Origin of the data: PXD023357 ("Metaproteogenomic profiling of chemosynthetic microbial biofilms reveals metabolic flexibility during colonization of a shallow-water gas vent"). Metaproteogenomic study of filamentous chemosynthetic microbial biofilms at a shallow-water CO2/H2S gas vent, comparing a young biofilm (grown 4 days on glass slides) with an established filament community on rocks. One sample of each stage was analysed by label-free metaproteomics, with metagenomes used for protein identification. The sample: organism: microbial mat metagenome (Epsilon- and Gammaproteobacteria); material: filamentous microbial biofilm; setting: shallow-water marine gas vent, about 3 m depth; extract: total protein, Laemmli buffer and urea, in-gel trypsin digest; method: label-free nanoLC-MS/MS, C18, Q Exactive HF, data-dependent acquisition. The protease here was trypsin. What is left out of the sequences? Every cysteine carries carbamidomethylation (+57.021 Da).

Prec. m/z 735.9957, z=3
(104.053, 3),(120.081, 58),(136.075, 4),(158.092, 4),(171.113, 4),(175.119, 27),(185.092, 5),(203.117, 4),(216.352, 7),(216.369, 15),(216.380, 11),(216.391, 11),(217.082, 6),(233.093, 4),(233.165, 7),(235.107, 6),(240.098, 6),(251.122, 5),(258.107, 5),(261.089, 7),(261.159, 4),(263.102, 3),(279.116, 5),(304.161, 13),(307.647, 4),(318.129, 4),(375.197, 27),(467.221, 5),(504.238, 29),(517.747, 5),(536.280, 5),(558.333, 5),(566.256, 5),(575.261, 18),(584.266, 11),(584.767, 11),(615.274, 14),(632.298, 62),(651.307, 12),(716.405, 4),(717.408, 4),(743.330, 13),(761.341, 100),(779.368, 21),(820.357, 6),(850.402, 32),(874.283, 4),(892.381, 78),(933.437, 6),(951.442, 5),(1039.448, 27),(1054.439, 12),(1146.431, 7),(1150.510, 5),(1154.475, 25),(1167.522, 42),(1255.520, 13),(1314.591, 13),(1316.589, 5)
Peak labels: [(175.119, "y1 +R"), (304.161, "y2 +E"), (375.197, "y3 +A"), (504.238, "y4 +E"), (632.298, "y5 +Q"), (761.341, "y6 +E"), (892.381, "y7 +M"), (1039.448, "y8 +F"), (1154.475, "y9 +D"), (1255.520, "y10 +T"), (171.113, "b2 +IG"), (536.280, "b5 +EVH"), (651.307, "b6 +D"), (779.368, "b8 +GA"), (850.402, "b9 +A"), (951.442, "b10 +T"), (1167.522, "b12 +TD"), (584.266, "b12 2+"), (1314.591, "b13 +F"), (158.092, "y1-NH3"), (615.274, "y5-NH3"), (307.647, "y5-H2O 2+"), (743.330, "y6-H2O"), (933.437, "b10-H2O"), (467.221, "b10-H2O 2+"), (517.747, "b11-H2O 2+"), (575.261, "b12-H2O 2+"), (217.082, "internal TD"), (233.093, "internal ME-CO"), (235.107, "internal DF-CO"), (240.098, "internal EQ-H2O"), (251.122, "internal FM-CO"), (258.107, "internal EQ"), (261.089, "internal ME"), (263.102, "internal DF"), (279.116, "internal FM"), (318.129, "internal TTD"), (104.053, "immonium M"), (120.081, "immonium F"), (584.767, "b12 2+ 13C")]
Putative peptide: IGEVHDGAATTDFMEQEAER (0.99)
Modifications: none | Molecular formula: C91H140N26O36S | Precursor error: +0.4 ppm | Explained intensity: 86% | Backbone bonds with an ion: 15 of 19